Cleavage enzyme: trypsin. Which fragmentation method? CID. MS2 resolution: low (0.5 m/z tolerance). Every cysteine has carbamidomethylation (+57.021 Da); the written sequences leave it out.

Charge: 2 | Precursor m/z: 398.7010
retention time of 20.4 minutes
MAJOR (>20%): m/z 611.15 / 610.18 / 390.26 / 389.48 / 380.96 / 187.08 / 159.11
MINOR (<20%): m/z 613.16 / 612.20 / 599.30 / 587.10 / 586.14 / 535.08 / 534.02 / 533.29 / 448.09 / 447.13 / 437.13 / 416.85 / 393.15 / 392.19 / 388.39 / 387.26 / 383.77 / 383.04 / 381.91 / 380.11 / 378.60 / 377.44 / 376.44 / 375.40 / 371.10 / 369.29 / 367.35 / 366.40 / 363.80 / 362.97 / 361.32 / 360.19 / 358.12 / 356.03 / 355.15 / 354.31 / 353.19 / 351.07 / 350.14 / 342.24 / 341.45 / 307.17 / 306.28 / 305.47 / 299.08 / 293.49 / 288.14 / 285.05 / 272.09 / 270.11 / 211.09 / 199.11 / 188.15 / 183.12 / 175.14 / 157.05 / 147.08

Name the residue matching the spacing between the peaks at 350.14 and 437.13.
The match is serine (S): gap 86.99, residue mass 87.03.

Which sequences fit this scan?
SVYSGQR (good, 95%)

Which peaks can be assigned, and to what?
m/z 159.11: a2
m/z 175.14: y1
m/z 187.08: b2
m/z 342.24: y3-18
m/z 350.14: b3
m/z 351.07: b3 isotope
m/z 360.19: y3
m/z 361.32: y3 isotope
m/z 389.48: prec-18^2+
m/z 437.13: b4
m/z 447.13: y4
m/z 448.09: y4 isotope
m/z 610.18: y5
m/z 611.15: y5 isotope

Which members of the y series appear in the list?
y1, y3, y4 and y5.